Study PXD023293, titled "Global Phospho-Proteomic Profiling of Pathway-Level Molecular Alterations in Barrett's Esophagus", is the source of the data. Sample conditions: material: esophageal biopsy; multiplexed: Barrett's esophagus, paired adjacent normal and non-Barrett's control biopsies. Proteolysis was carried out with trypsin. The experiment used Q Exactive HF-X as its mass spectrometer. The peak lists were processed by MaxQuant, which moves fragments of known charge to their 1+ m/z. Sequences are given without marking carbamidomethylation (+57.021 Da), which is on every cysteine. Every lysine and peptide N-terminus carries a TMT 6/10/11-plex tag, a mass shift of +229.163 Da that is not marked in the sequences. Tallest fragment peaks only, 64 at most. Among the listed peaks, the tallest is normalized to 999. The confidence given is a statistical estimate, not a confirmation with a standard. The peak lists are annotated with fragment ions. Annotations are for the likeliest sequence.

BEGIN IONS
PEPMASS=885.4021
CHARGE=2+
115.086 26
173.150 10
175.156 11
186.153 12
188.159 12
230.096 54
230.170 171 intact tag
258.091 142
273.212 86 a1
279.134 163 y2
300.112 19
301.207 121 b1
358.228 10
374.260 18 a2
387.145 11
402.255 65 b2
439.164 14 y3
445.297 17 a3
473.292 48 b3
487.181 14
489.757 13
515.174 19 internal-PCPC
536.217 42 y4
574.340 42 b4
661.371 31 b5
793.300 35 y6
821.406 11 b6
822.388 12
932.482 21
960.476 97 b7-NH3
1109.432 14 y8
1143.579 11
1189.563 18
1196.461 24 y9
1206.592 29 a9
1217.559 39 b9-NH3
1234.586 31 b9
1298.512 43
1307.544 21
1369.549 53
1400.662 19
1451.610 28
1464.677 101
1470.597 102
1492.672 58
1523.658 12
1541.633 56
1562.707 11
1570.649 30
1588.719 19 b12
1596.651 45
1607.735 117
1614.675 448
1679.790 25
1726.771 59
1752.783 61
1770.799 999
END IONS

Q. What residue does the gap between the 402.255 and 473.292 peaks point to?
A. A difference of 71.037 is observed; it matches alanine (A), residue mass 71.037.

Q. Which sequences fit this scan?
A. {"ATATSCRPCPCPY": "99%"}

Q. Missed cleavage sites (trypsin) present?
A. It has none.

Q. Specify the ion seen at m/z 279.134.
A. For m/z 279.134, the assignment is y2: the last 2 residues (PY), charge 1+.